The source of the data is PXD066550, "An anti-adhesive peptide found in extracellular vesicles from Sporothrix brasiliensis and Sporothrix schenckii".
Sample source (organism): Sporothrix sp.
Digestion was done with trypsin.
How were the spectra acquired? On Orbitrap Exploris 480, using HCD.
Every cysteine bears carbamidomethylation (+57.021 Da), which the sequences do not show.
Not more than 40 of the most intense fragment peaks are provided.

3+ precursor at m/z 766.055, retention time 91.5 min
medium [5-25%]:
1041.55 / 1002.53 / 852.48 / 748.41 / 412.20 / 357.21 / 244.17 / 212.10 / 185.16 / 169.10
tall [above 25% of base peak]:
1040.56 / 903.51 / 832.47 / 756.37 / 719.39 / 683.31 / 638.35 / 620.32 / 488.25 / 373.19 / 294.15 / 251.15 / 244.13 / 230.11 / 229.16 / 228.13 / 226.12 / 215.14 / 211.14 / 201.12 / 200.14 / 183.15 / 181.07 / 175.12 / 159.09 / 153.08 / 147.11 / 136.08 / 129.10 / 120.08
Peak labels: 175.12 = y_1; 620.32 = y_5; 719.39 = y_6; 832.47 = y_7; 903.51 = y_8; 1040.56 = y_9; 181.07 = b_1; 294.15 = b_2; 153.08 = a_1; 120.08 = Imm-F; 136.08 = Imm-Y
Top hit: [Carbamyl]-HLYSLNAGDEIHALVFSPNR [very low, 35%]; else other [moderate, 65%]